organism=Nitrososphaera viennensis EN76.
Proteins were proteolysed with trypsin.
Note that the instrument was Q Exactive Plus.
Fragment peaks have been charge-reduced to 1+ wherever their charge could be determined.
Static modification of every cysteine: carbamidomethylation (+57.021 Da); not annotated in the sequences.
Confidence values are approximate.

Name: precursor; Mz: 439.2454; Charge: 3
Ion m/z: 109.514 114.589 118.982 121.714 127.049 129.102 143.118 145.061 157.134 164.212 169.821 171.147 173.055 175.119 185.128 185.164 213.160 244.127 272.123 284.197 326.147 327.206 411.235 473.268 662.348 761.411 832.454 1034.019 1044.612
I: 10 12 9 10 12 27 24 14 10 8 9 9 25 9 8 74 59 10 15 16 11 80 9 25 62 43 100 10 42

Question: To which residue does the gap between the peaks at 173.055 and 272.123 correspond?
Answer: A residue mass of 99.068, that of valine (V), matches the observed gap of 99.068.

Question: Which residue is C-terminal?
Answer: Arginine (R)

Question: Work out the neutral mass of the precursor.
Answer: 1314.714 Da, the result of (m/z minus 1.00728) times 3.

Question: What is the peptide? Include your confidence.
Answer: DGVVLAVEEKTR, near certain, 99%

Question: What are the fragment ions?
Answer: y(7) = 832.454; internal-VL-CO = 185.164; y(5) = 662.348; internal-VL = 213.160; y(6) = 761.411; y(9) = 1044.612; b(2) = 173.055; y(8)++ = 473.268; internal-VLA = 284.197; b(3) = 272.123; a(2) = 145.061; a(3) = 244.127; internal-LA-CO = 157.134; y(1) = 175.119; internal-LA = 185.128